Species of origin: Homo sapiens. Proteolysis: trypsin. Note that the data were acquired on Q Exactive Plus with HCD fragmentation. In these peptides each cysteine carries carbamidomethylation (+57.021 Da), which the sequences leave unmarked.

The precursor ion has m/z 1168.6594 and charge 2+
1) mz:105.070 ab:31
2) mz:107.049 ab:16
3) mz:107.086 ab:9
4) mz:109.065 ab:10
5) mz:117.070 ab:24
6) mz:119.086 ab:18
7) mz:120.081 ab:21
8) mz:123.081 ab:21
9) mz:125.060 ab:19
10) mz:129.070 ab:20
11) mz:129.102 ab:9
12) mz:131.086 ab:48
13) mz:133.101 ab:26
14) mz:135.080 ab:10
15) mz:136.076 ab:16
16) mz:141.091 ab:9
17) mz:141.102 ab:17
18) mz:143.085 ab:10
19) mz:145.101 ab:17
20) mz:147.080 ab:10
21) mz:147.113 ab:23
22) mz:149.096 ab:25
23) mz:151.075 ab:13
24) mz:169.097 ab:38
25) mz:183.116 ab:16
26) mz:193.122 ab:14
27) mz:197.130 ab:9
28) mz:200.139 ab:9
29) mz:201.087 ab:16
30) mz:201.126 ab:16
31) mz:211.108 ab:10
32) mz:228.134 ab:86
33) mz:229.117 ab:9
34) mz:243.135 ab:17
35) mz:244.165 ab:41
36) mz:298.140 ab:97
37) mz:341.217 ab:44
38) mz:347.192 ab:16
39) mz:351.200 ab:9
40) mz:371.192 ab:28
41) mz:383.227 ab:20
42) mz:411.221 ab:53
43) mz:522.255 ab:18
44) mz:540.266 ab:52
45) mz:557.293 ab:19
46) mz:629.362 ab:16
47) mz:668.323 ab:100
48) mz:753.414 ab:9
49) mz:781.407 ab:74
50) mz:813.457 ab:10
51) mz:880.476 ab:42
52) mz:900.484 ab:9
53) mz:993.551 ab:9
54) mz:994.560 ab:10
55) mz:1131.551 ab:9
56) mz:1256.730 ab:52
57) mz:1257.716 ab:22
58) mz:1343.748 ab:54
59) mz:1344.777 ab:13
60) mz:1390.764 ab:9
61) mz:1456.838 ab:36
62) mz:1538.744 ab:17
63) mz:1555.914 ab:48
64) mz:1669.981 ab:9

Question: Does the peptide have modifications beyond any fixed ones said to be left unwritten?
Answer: None.

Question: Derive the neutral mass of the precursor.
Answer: It comes to 2335.304 Da, via (m/z − 1.00728) × 2.

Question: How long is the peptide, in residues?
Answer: The peptide is 22 residues long.

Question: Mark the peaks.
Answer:
668.32,b6
298.14,b3
781.41,b7
1343.75,y13
411.22,b4
540.27,b5
1256.73,y12
1555.91,y15
341.22,internal QIV
880.48,b8
244.17,y2
169.10,b2
1456.84,y14
371.19,internal LEQ
147.11,y1
120.08,immonium F
383.23,a4
522.26,b5-H2O
141.10,a2
243.14,internal EL
201.09,internal AE
994.56,b9 13C
753.41,a7
993.55,b9
129.10,y1-H2O

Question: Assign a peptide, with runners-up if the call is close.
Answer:
#1 PAELEQIVLSPAFILAAESLPK (confidence 99%)

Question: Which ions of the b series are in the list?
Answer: b2, b3, b4, b5, b6, b7, b8 and b9.

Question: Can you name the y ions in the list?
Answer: y1, y2, y12, y13, y14 and y15.

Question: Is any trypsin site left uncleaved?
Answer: Zero.

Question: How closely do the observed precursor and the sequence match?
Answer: The error is +0.1 ppm, given a calculated m/z of 1168.6592.